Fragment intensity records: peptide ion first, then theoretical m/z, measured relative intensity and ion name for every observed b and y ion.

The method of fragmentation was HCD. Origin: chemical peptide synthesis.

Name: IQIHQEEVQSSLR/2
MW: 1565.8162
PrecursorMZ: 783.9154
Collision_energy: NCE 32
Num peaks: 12
175.12 29 y1+
242.15 60 b2+
462.27 11 y4+
492.29 17 b4+
606.80 100 y10++
663.34 32 y11++
689.39 12 y6+
818.44 14 y7+
947.48 49 y8+
1075.54 87 y9+
1212.60 70 y10+
1325.68 26 y11+

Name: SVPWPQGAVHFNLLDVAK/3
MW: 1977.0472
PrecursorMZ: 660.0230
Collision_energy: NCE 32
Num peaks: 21
147.11 5 y1+
159.11 17 y3++
187.11 4 b2+
218.15 6 y2+
317.22 5 y3+
432.25 3 y4+
528.80 2 y9++
545.33 1 y5+
613.85 1 y11++
642.36 7 y12++
658.41 1 y6+
706.39 4 y13++
754.91 100 y14++
772.46 3 y7+
847.95 6 y15++
896.48 4 y16++
919.52 7 y8+
1056.58 7 y9+
1155.65 3 y10+
1283.71 6 y12+
1508.82 4 y14+

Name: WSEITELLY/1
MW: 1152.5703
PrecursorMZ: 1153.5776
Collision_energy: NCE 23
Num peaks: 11
295.17 2 y2+
403.16 5 b3+
516.25 11 b4+
537.29 3 y4+
617.29 9 b5+
638.34 8 y5+
746.34 37 b6+
751.42 2 y6+
859.42 100 b7+
880.47 2 y7+
972.50 96 b8+

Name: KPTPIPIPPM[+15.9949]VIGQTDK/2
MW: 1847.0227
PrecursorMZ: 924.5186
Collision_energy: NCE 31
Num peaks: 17
147.11 22 y1+
226.15 76 b2+
262.14 21 y2+
327.20 29 b3+
363.19 24 y3+
491.25 8 y4+
537.34 43 b5+
548.27 42 y5+
551.28 22 y10++
661.35 11 y6+
747.48 75 b7+
761.42 7 y14++
1101.56 100 y10+
1300.77 9 b12+
1311.70 55 y12+
1521.83 11 y14+
1622.88 8 y15+

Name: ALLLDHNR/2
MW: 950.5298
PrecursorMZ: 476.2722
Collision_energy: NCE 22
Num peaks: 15
175.12 2 y1+
185.13 40 b2+
289.16 9 y2+
298.21 38 b3+
327.67 12 y5++
384.21 100 y6++
411.30 4 b4+
426.22 21 y3+
440.75 21 y7++
526.32 3 b5+
541.25 47 y4+
654.33 65 y5+
663.38 2 b6+
767.42 56 y6+
777.43 1 b7+

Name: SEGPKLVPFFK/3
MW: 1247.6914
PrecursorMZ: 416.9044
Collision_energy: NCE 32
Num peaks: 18
147.11 40 y1+
217.08 28 b2+
269.65 44 y4++
274.10 5 b3+
294.18 90 y2+
371.16 1 b4+
439.78 1 y7++
441.25 39 y3+
488.30 2 y8++
499.25 23 b5+
516.82 11 y9++
538.30 100 y4+
581.34 2 y10++
612.34 70 b6+
637.37 9 y5+
711.40 11 b7+
750.45 5 y6+
878.55 3 y7+

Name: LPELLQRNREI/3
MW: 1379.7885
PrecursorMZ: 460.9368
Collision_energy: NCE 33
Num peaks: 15
132.10 1 y1+
211.14 2 b2+
261.14 1 y2+
340.19 5 b3+
344.20 1 y5++
408.23 3 y6++
417.25 3 y3+
453.27 1 b4+
464.77 16 y7++
521.31 42 y8++
531.29 2 y4+
585.83 78 y9++
625.35 2 b10++
634.36 100 y10++
815.45 1 y6+